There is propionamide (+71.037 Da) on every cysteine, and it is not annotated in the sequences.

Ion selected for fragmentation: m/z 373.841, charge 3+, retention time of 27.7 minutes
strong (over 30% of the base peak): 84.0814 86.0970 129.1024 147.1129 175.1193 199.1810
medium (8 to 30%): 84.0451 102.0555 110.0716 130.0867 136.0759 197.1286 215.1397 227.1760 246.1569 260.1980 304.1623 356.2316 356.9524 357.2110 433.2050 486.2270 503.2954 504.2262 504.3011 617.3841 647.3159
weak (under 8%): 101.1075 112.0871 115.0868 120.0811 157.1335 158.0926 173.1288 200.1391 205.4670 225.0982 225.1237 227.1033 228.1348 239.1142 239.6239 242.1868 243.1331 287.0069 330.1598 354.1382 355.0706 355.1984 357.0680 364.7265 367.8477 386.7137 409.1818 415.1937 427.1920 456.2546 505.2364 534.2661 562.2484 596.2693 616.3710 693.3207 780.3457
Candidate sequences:
  TTHSPYEER, probability 99%
PTMs: none | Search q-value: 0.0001 | Taxon: Homo sapiens | Measured neutral mass: 1118.501 Da
Assignments: y1 (175.12), Y immonium (136.08), y3 (433.21), E immonium (102.06), E-H2O immonium (84.05), H immonium (110.07), y2 (304.16), y4 (596.27), y5 (693.32), y3-H2O (415.19), y1-NH3 (158.09), b4 (427.19), R-NH3 immonium (112.09), b4-H2O (409.18)

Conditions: Species: Homo sapiens. Recorded for this sample: material: anti-Flag immunoprecipitate from whole-cell lysate; extract: Flag affinity pull-down, SDS-PAGE gel bands. The peptides come from proteins digested with trypsin. Measured on Q Exactive HF (HCD).